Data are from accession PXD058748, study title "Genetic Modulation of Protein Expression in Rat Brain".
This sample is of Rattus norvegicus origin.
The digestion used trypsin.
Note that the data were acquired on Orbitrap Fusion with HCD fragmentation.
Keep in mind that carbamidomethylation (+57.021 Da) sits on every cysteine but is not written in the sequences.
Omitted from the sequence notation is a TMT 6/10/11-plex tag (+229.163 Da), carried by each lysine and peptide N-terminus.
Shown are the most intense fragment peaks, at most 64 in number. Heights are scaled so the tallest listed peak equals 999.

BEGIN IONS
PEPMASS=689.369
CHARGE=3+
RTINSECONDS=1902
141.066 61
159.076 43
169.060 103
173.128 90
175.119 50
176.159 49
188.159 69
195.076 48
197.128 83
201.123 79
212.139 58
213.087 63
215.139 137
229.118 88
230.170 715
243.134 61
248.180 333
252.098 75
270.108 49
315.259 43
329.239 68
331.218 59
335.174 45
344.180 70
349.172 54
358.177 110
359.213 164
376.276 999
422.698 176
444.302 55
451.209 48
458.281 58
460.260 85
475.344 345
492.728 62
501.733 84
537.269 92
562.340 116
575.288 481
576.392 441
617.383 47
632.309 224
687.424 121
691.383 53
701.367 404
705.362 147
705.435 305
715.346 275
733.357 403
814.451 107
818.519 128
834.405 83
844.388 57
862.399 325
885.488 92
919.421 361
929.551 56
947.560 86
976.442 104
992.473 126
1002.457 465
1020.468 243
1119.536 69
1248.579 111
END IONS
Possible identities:
1. ETDGTEGTVEIETVK	secure, 99%
Chemical formula: C82[13C]8H150N18[15N]2O34 | Monoisotopic mass: 2065.0832 Da | Explained intensity: 73% | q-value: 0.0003 | Protein match: Protein phosphatase 1E (Ppm1e, Q80Z30) | Protein positions: 183-197
Peak assignments:
  376.276 y1
  475.344 y2
  576.392 y3
  705.435 y4
  818.519 y5
  947.560 y6
  359.213 b1
  460.260 b2
  575.288 b3
  632.309 b4
  733.357 b5
  862.399 b6
  919.421 b7
  1020.468 b8
  1119.536 b9
  1248.579 b10
  687.424 y4-H2O
  929.551 y6-H2O
  715.346 b5-H2O
  844.388 b6-H2O
  1002.457 b8-H2O
  331.218 a1
  705.362 a5
  834.405 a6
  992.473 a8
  141.066 GT-H2O internal
  159.076 GT internal
  173.128 TV-CO internal
  201.123 TV internal
  215.139 EI-CO internal
  229.118 VE internal
  243.134 EI internal
  344.180 IET internal
  230.170 intact tag
Likely also present: VEQDLAM(ox)GTDAEGEK (3+), giving b2 458.281, y3 562.340, y4 691.383, b4 701.367, b5 814.451, b6 885.488